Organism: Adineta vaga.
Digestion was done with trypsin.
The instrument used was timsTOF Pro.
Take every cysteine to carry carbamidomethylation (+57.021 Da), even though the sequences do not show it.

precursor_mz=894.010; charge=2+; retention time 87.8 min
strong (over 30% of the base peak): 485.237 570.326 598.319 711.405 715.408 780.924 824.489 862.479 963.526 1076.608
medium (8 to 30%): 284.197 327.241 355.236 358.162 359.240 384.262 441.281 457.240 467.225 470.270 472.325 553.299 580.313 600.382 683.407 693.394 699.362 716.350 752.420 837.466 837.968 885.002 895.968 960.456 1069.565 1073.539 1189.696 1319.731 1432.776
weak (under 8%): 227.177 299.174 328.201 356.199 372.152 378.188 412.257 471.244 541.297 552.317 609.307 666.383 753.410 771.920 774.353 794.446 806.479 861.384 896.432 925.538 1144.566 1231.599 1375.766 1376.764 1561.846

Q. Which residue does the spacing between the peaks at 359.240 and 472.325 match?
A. The difference is 113.085, which corresponds to leucine or isoleucine (L/I), residue mass 113.084.

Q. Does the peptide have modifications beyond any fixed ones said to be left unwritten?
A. Negative.

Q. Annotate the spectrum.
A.
y3: 359.240
y4: 472.325
y5: 600.382
y6: 715.408
y7: 862.479
y8: 963.526
y9: 1076.608
y10: 1189.696
y12: 1375.766
y13: 1432.776
y14++: 752.420
y15++: 780.924
y16++: 837.466
b2: 227.177
b3: 284.197
b4: 355.236
b5: 412.257
b7: 598.319
b8: 711.405
b9: 824.489
b10: 925.538
y15-H2O++: 771.920
b7-H2O: 580.313
b8-H2O: 693.394
b9-H2O: 806.479
a4: 327.241
a5: 384.262
a7: 570.326
a8: 683.407
parent-H2O++: 885.002
LGAG internal: 299.174
y16++ isotope: 837.968
y12 isotope: 1376.764

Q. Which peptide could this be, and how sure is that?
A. ILGAGGEILTFDQLALR
Confidence in the match: 99%
Looks chimeric with: LEDLSSAIVSDFAYMK/2 at m/z 894.94, with b3 358.162, b4 471.244, b7 716.350, y6 774.353, y7 861.384, y8 960.456, y9 1073.539, y10 1144.566, y11 1231.599